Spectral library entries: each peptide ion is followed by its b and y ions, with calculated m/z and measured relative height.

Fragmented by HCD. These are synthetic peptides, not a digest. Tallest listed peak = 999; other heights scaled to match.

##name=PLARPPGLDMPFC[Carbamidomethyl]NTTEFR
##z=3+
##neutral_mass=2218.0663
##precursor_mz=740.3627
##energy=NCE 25
         #        m/z     I(rel)      label
         1    175.119        113         y1
         2    211.144        129         b2
         3    226.119         32       y3²⁺
         4    282.181         32         b3
         5    322.187         97         y2
         6    401.750         32       b8²⁺
         7    438.282         81         b4
         8    451.230         32         y3
         9    459.264        419       b9²⁺
        10    464.203         32       y7²⁺
        11    524.784        290      b10²⁺
        12    552.278         81         y4
        13    573.310        193      b11²⁺
        14    586.264        999       y9²⁺
        15    646.845         64      b12²⁺
        16    651.784        145      y10²⁺
        17    653.325         81         y5
        18    726.860         48      b13²⁺
        19    767.368        177         y6
        20    802.493         64         b8
        21    891.403         32      y15²⁺
        22    917.520        612         b9
        23    927.399        354         y7
        24    969.453         32      y16²⁺
        25   1004.972        226      y17²⁺
        26   1048.561        677        b10
        27   1061.514        129      y18²⁺
        28   1074.467        258         y8
        29   1171.520        612         y9
        30   1292.682         64        b12
        31   1302.561         48        y10
        32   1417.588         32        y11
//

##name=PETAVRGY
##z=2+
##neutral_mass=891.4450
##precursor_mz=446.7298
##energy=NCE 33
         #        m/z     I(rel)      label
         1    182.081        150         y1
         2    227.103        230         b2
         3    328.150         30         b3
         4    395.204         40         y3
         5    494.272         80         y4
         6    565.309        170         y5
         7    666.357        999         y6
         8    795.400        719         y7
//

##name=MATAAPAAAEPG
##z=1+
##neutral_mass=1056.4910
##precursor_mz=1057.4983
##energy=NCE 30
         #        m/z     I(rel)      label
         1    173.092        380         y2
         2    375.170        330         b4
         3    446.207        659         b5
         4    543.260        240         b6
         5    612.299        999         y7
         6    614.297        430         b7
         7    683.336        250         y8
         8    685.334        559         b8
         9    756.371        320         b9
        10    885.413        390        b10
//

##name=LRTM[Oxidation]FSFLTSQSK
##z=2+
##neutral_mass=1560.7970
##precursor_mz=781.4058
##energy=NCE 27
         #        m/z     I(rel)      label
         1    147.113        634         y1
         2    234.145        999         y2
         3    362.203        333         y3
         4    449.235        591         y4
         5    550.283        623         y5
         6    557.292        322       b9²⁺
         7    663.367        193         y6
         8    664.837        140      b11²⁺
         9    708.353        290      b12²⁺
        10    752.376        193         b6
        11    810.436        161         y7
        12    897.468        183         y8
        13    899.444        398         b7
        14   1012.528        591         b8
        15   1113.576        548         b9
        16   1200.608        344        b10
        17   1292.619        183        y11
        18   1328.667        591        b11
        19   1415.699        354        b12
//

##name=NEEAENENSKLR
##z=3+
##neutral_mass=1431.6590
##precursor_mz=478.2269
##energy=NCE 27
         #        m/z     I(rel)      label
         1    175.119         60         y1
         2    244.093        280         b2
         3    288.203         70         y2
         4    309.190         30       y5²⁺
         5    373.135         90         b3
         6    373.711         40       y6²⁺
         7    416.298         20         y3
         8    430.733        320       y7²⁺
         9    444.173         10         b4
        10    495.254        320       y8²⁺
        11    503.330         60         y4
        12    530.773        999       y9²⁺
        13    595.294        899      y10²⁺
        14    617.373         80         y5
        15    659.815        140      y11²⁺
        16    746.416         50         y6
        17    860.458         70         y7
        18    989.501         20         y8
//

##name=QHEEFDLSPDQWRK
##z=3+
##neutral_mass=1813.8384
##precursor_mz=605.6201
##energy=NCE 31
         #        m/z     I(rel)      label
         1    147.113         70         y1
         2    266.125         50         b2
         3    303.214         30         y2
         4    309.180         60       y4²⁺
         5    366.693         20       y5²⁺
         6    393.656         50       b6²⁺
         7    395.167         10         b3
         8    415.219        899       y6²⁺
         9    458.735        240       y7²⁺
        10    489.293         70         y3
        11    515.277        120       y8²⁺
        12    524.210         10         b4
        13    572.791         40       y9²⁺
        14    617.352        240         y4
        15    646.325         50      y10²⁺
        16    671.278         20         b5
        17    710.846         60      y11²⁺
        18    732.379        200         y5
        19    775.368        130      y12²⁺
        20    786.305        170         b6
        21    829.432        999         y6
        22    899.389        100         b7
        23    916.464        230         y7
        24    986.421         40         b8
        25   1029.548         40         y8
//